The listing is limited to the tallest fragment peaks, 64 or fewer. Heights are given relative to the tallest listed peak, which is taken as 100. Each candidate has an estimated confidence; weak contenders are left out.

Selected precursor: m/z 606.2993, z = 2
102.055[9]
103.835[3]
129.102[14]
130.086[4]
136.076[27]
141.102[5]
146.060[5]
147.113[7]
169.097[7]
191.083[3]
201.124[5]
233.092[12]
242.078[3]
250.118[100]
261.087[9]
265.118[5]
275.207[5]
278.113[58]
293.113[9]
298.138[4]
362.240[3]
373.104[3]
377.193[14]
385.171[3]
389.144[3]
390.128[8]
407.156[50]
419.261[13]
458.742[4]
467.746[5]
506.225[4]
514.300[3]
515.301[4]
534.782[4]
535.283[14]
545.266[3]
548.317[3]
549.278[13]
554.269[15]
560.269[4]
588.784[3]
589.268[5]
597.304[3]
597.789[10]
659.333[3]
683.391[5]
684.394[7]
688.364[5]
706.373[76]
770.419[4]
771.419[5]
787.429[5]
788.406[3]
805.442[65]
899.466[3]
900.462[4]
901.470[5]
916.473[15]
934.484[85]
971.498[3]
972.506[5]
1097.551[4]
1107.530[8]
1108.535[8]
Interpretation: NYEVTGEGSKK
Estimated confidence: almost certain, 99%
Modifications: none | Molecular formula: C51H82N14O20 | Theoretical neutral mass: 1210.5830 Da | Mass error: +0.9 ppm | Share of listed intensity explained: 78% | Protein: Small ribosomal subunit protein uS8 (rpsH, B2UQM4) | Location: 49-59 | Organism: Akkermansia muciniphila | Termini: one end was not made by the enzyme
Ions assigned:
102.055[9] E immonium
103.835[3] ?
129.102[14] y1-H2O
130.086[4] y1-NH3
136.076[27] Y immonium
141.102[5] ?
146.060[5] ?
147.113[7] y1
169.097[7] ?
191.083[3] ?
201.124[5] int. VT
233.092[12] ?
242.078[3] ?
250.118[100] a2
261.087[9] b2-NH3
265.118[5] int. YE-CO
275.207[5] y2
278.113[58] b2
293.113[9] int. YE
298.138[4] ?
362.240[3] y3
373.104[3] ?
377.193[14] ?
385.171[3] ?
389.144[3] b3-H2O
390.128[8] b3-NH3
407.156[50] b3
419.261[13] y4
458.742[4] y9-H2O(2+)
467.746[5] y9(2+)
506.225[4] b4
514.300[3] ?
515.301[4] ?
534.782[4] ?
535.283[14] ?
545.266[3] ?
548.317[3] ?
549.278[13] y10(2+)
554.269[15] ?
560.269[4] ?
588.784[3] ?
589.268[5] b5-H2O
597.304[3] ?
597.789[10] parent-NH3(2+)
659.333[3] ?
683.391[5] ?
684.394[7] ?
688.364[5] y7-H2O
706.373[76] y7
770.419[4] ?
771.419[5] ?
787.429[5] y8-H2O
788.406[3] ?
805.442[65] y8
899.466[3] ?
900.462[4] ?
901.470[5] ?
916.473[15] y9-H2O
934.484[85] y9
971.498[3] ?
972.506[5] ?
1097.551[4] y10
1107.530[8] ?
1108.535[8] ?

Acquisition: The sample was sourced from Akkermansia muciniphila ATCC BAA-835. Recorded for this sample: strain: MucT (ATCC BAA-835); material: cells; medium: basal medium; treatment: vehicle control; time: 12 h. The protein sample was treated with trypsin for digestion. Fragmentation was carried out by HCD, with Orbitrap Exploris 480 as the instrument.